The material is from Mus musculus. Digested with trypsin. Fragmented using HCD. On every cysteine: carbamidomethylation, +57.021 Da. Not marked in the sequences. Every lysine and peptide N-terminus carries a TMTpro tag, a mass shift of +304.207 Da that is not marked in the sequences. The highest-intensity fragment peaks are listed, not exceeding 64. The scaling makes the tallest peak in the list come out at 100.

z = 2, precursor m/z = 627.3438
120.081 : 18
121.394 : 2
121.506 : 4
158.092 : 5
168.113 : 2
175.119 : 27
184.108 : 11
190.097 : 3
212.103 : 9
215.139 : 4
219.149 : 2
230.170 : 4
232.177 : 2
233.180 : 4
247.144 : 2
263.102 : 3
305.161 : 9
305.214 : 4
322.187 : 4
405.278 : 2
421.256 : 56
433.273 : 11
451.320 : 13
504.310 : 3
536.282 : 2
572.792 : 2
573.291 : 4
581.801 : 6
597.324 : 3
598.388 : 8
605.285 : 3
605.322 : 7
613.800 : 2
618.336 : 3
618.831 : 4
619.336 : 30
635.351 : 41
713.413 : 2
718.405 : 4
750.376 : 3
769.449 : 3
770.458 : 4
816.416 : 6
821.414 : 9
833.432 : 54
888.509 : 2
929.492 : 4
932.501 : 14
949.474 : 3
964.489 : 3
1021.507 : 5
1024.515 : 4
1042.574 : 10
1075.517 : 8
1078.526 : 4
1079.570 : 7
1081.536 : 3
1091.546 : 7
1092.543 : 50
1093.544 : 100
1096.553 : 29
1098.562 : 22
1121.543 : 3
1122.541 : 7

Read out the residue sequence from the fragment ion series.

The precursor ion at m/z 627.3438 carries charge 2+, so its neutral mass is 1252.673 Da.

Take water plus a proton (19.018) as the start and read the y series from the C-terminus:
y1 175.119: +156.101 = R
y2 322.187: +147.068 = F
y3 421.256: +99.069 = V
y4 536.282: +115.026 = D
y5 635.351: +99.069 = V
y6 750.376: +115.025 = D
y7 821.414: +71.038 = A
The last y ion falls 432.27 short of MH+, which corresponds to Q with the terminal +304.21

Beginning at a proton (1.007), read the b ions from the N-terminus:
b1 433.273: +432.266 = Q with the terminal +304.21
b2 504.310: +71.037 = A
b3 619.336: +115.026 = D
b4 718.405: +99.069 = V
b5 833.432: +115.027 = D
b6 932.501: +99.069 = V
b7 1079.570: +147.069 = F
What is left from the last b ion to MH+ less water: 156.10 = R

With a calculated mass of 1252.674 Da, QADVDVFR is the matched peptide.

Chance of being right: 0.99
Fragment matches:
120.081  F immonium
158.092  y1-NH3
175.119  y1
219.149  int VF-CO
247.144  int VF
305.161  y2-NH3
305.214  tag ion
322.187  y2
405.278  a1
421.256  y3
433.273  b1
504.310  b2
536.282  y4
618.336  parent-H2O++
618.831  parent-NH3++
619.336  b3
635.351  y5
718.405  b4
750.376  y6
821.414  y7
833.432  b5
932.501  b6
1079.570  b7